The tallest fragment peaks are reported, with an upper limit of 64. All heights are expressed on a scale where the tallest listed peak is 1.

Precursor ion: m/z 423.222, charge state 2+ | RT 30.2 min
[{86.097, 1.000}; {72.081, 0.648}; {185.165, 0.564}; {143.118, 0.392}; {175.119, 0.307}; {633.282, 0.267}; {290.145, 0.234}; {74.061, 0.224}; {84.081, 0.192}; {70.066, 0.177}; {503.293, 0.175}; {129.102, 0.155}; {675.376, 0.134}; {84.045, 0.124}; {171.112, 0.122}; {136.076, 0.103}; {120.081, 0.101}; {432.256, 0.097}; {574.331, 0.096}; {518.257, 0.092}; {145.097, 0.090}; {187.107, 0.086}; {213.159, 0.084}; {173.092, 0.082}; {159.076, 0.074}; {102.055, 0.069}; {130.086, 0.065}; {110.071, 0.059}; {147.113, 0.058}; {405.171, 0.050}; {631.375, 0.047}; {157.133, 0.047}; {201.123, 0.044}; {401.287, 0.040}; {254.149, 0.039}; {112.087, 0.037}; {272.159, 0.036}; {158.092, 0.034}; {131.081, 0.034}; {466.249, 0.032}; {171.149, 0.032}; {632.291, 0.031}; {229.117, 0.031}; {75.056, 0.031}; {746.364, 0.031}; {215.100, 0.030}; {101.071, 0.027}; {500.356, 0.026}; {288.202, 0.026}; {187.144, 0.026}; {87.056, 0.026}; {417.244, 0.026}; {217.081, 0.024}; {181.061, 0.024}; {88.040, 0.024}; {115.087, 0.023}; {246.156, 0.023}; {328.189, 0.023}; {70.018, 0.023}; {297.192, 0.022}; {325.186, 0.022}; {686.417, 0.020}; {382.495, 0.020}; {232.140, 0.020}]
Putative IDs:
#1 EVVDDLR, 40%
Precursor neutral mass: 844.429 Da
Peak identities:
m/z 72.081: imm(V)
m/z 84.045: imm(E-H2O)
m/z 86.097: imm(L/I)
m/z 88.040: imm(D)
m/z 102.055: a1+
m/z 112.087: imm(R-NH3)
m/z 158.092: y1-NH3+
m/z 175.119: y1+
m/z 201.123: a2+
m/z 229.117: b2+
m/z 288.202: y2+
m/z 328.189: b3+
m/z 518.257: y4+
Another precursor seems to contribute: GITAASLGR (2+, m/z 423.25): b2+ 171.112, y2+ 232.140, b3+ 272.159, y4+ 432.256, y5+ 503.293, y6+ 574.331, y7+ 675.376

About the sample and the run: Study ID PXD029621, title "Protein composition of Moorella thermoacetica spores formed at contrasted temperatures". Source species: Moorella thermoacetica ATCC 39073. Recorded for this sample: strain: ATCC 39073; material: spores; treatment: sporulation at 55 °C; medium: meat liver agar; extract: total spore protein extract. The peptides come from proteins digested with trypsin. Data were collected with HCD fragmentation on Exactive Plus.